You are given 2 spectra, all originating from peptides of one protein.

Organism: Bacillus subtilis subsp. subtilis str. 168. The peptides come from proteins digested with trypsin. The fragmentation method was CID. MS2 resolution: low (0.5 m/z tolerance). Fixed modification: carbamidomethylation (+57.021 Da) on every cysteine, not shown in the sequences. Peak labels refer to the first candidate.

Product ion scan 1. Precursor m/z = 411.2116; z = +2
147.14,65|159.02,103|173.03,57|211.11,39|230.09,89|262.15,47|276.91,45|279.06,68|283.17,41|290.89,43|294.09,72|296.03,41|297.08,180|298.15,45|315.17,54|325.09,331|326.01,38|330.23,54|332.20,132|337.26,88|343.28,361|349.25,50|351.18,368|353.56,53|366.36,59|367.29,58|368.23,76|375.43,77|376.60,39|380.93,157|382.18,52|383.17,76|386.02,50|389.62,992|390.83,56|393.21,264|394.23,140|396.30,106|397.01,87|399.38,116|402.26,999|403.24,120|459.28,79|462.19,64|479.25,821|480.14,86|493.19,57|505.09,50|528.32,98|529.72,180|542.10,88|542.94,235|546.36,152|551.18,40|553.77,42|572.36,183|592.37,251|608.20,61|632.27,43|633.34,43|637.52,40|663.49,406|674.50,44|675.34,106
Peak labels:
147.14	y(1)
351.18	y(3)
479.25	y(4)
592.37	y(5)
663.49	y(6)
332.20	y(6)(2+)
159.02	b(1)
230.09	b(2)
343.28	b(3)
528.32	b(5)
675.34	b(6)
325.09	b(3)-H2O
315.17	a(3)
402.26	precursor-H2O(2+)
480.14	y(4) M+1
Ranked matches:
#1 [Carbamyl]-DAIQGFK [90%]

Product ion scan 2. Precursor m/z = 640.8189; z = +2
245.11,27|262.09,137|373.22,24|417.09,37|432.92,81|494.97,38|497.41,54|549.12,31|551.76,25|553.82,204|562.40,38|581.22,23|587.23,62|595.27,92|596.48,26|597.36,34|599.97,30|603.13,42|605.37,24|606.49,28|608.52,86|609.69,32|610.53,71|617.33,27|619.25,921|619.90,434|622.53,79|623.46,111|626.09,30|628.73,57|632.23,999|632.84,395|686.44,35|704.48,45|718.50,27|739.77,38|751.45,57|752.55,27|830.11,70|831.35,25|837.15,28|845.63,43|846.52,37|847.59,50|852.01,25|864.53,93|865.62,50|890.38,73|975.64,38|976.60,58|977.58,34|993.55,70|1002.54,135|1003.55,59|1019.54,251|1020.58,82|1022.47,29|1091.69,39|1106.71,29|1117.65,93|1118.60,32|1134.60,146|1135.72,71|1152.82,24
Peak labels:
262.09	y(2)
595.27	y(5)
751.45	y(6)
864.53	y(7)
432.92	y(7)(2+)
993.55	y(8)
1106.71	y(9)
553.82	y(9)(2+)
686.44	b(5)
1019.54	b(8)
1134.60	b(9)
245.11	y(2)-NH3
373.22	y(3)-H2O
976.60	y(8)-NH3
1002.54	b(8)-NH3
1117.65	b(9)-NH3
632.23	precursor-H2O(2+)
752.55	y(6) M+1
865.62	y(7) M+1
977.58	y(8)-NH3 M+1
1003.55	b(8)-NH3 M+1
1020.58	b(8) M+1
1118.60	b(9)-NH3 M+1
1135.72	b(9) M+1
Ranked matches:
#1 [Carbamyl]-MLEIRGFEDK [90%]

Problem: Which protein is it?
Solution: Acetoin:2,6-dichlorophenolindophenol oxidoreductase subunit alpha (acoA, O31404).

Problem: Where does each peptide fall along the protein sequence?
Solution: MLEIRGFEDK (23-32), DAIQGFK (273-279).

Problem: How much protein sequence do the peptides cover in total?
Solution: They cover 5% of the protein, 17 of its 333 residues.